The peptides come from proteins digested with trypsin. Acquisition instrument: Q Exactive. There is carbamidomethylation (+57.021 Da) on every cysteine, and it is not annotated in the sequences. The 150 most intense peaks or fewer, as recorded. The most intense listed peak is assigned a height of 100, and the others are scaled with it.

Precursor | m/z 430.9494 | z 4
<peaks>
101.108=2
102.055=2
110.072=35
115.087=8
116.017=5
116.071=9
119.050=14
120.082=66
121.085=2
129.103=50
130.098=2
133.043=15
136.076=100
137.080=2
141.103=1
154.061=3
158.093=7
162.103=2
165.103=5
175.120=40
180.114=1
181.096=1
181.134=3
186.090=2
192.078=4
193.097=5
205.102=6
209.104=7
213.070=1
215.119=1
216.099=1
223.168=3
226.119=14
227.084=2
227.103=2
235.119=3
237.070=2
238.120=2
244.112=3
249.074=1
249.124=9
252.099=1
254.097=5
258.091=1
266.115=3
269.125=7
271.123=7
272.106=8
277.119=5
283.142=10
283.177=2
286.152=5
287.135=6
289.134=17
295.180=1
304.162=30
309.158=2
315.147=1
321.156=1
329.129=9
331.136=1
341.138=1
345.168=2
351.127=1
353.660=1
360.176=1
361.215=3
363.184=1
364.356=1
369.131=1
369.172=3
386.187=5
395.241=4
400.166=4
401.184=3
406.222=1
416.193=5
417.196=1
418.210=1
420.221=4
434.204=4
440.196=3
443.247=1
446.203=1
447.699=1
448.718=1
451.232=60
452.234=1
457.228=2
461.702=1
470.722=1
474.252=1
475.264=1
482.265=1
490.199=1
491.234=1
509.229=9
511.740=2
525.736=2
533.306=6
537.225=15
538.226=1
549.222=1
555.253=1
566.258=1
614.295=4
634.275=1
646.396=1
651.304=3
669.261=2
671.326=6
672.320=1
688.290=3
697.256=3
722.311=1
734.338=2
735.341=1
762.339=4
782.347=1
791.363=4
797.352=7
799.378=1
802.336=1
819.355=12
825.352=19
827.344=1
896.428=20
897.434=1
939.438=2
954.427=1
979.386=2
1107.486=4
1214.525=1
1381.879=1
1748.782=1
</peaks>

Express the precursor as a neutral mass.
1719.768 Da, calculated as (m/z − 1.00728) × 4.

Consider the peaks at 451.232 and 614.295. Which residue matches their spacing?
Taking the difference yields 163.063, in agreement with tyrosine (Y), residue mass 163.063.

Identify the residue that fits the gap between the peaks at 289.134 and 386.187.
Delta = 97.053; match: proline (P) (residue mass 97.053).

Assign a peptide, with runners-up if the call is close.
KCPACAHPQGYFER
Estimated probability: 99%

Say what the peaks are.
136.076 immonium Y, 120.082 immonium F, 451.232 y3, 175.120 y1, 110.072 immonium H, 304.162 y2, 896.428 y7, 825.352 b7, 289.134 b2, 537.225 int PACAH, 133.043 immonium C(cam), 226.119 y3^2, 283.142 int PQG, 329.129 int CPA, 249.124 int FE-CO, 272.106 b2-NH3, 271.123 b2-H2O, 797.352 a7, 209.104 int AH, 158.093 y1-NH3, 287.135 y2-NH3, 286.152 y2-H2O, 386.187 b3, 277.119 int FE, 400.166 int PACA, 1107.486 b10, 434.204 y3-NH3, 614.295 y4, 235.119 int HP, 440.196 b4-NH3, 688.290 b6, 525.736 b9^2, 121.085 immonium F isotope, 102.055 immonium E, 137.080 immonium Y isotope, 186.090 int QG, 457.228 b4, 101.108 a1, 345.168 y8^3, 258.091 int CP, 461.702 b8^2, 799.378 y6, 634.275 int PACAHP, 782.347 y6-NH3, 448.718 y7^2, 452.234 y3 isotope, 446.203 int PQGY, 538.226 int PACAH isotope, 897.434 y7 isotope

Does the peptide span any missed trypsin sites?
1 found, after K1.

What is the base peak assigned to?
The ion immonium Y gives the peak at m/z 136.076; it corresponds to the immonium ion of tyrosine.

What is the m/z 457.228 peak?
The peak at m/z 457.228 is assigned to b4, which represents the first 4 residues (KCPA), charge 1+.

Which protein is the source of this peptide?
Rubrerythrin (rbr, A0A0B7GXI4, Treponema phagedenis), residues 173 to 186.